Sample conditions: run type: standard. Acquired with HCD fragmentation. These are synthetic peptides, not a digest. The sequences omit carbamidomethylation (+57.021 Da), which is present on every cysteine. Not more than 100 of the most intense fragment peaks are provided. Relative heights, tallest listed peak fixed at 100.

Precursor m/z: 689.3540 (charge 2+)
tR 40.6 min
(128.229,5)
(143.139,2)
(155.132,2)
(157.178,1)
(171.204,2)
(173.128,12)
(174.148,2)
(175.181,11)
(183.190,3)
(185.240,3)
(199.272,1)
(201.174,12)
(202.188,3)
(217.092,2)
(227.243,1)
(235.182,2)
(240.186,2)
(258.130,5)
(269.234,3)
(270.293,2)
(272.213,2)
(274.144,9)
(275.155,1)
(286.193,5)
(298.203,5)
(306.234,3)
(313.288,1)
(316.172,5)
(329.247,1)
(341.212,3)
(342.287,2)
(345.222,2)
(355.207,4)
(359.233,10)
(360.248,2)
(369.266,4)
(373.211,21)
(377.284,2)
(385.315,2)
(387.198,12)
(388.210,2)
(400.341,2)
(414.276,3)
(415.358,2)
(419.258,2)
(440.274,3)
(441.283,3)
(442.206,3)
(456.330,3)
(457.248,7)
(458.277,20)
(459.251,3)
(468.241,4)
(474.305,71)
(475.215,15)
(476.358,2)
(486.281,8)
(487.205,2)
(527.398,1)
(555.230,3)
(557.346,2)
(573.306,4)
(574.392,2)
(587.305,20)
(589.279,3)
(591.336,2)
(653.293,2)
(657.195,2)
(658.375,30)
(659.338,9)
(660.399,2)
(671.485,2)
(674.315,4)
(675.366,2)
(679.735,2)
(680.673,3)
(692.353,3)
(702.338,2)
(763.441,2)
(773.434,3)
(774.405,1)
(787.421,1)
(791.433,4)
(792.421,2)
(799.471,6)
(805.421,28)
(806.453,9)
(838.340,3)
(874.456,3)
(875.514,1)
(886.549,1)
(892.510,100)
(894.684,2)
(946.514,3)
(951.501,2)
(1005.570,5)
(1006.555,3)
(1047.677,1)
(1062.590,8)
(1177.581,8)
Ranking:
* VTDGISFAIPSDR (confidence 90%)
Formula: C60H96N16O21; Precursor error: -0.1 ppm; Intensity explained: 13%; Precursor neutral mass: 1376.693 Da; Residues whose order the peaks leave open: V1-T2, D3-S6, F7-A8, I9-R13
Peak identities:
173.128	a2
468.241	b5-H2O
587.305	y5
702.338	b7-H2O
787.421	y7-H2O
805.421	y7
874.456	y8-H2O
1177.581	y11